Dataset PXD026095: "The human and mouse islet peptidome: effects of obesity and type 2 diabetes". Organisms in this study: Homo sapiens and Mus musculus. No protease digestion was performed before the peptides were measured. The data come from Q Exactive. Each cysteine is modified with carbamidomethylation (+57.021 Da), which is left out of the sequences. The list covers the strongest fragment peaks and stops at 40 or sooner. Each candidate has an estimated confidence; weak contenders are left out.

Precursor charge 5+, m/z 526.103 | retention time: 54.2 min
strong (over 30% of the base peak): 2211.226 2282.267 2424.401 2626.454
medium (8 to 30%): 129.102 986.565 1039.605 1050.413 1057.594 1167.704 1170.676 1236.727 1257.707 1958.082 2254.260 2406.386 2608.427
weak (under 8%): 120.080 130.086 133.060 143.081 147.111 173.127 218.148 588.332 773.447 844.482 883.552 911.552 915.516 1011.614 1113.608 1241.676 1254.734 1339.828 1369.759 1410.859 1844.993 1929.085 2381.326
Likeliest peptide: SDPRLRQFLQKSLAAAAGKQELAK
Estimated probability: 0.99
Modified residues: none | Chemical formula: C115H196N36O34 | Bond coverage: 12 of 23 | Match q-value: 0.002 | Source protein: Somatostatin (SST, P61278) | Position in protein: 27-50 | Residues whose order the peaks leave open: S1-D2, P3-L9, G18-K19, Q20-L22
Identified fragments: 120.080 is imm F | 129.102 is y1-H2O | 130.086 is y1-NH3 | 143.081 is int. AA | 147.111 is y1 | 218.148 is y2 | 588.332 is y5 | 773.447 is y7 | 844.482 is y8 | 915.516 is y9 | 1057.594 is y11 | 1113.608 is b9 | 1170.676 is y12 | 1241.676 is b10 | 1257.707 is y13 | 1369.759 is b11 | 2406.386 is y22-H2O | 2424.401 is y22 | 2626.454 is precursor